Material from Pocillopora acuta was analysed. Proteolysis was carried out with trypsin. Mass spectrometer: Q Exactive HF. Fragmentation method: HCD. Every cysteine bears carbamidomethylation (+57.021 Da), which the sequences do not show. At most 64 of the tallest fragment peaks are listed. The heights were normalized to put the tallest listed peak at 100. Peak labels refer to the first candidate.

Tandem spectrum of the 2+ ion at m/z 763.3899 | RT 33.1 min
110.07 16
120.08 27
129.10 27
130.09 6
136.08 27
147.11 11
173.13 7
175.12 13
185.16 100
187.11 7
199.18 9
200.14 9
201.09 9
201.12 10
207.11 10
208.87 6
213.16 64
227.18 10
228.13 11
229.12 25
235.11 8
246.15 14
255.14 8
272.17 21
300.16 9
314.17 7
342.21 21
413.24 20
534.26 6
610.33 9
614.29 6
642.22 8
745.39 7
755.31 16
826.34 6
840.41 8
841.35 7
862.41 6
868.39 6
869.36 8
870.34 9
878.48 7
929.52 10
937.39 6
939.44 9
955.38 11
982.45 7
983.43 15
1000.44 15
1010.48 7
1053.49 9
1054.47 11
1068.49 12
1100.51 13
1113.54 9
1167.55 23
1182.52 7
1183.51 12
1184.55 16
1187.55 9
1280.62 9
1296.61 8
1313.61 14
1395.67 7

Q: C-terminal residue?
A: L/I = leucine or isoleucine.

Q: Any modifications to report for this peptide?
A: Nope.

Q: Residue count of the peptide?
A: The peptide has 13 residues.

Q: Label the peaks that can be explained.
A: 246.15: y2; 610.33: y5; 840.41: y7; 1000.44: y8; 1113.54: y9; 1184.55: y10; 1313.61: y11; 213.16: b2; 342.21: b3; 413.24: b4; 1053.49: b9; 1167.55: b10; 1280.62: b11; 228.13: y2-H2O; 229.12: y2-NH3; 982.45: y8-H2O; 983.43: y8-NH3; 1296.61: y11-NH3; 1395.67: y12-NH3; 185.16: a2; 201.09: int EA; 300.16: int VEA; 110.07: imm. H

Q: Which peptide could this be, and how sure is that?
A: LVEALCTEHNINL - high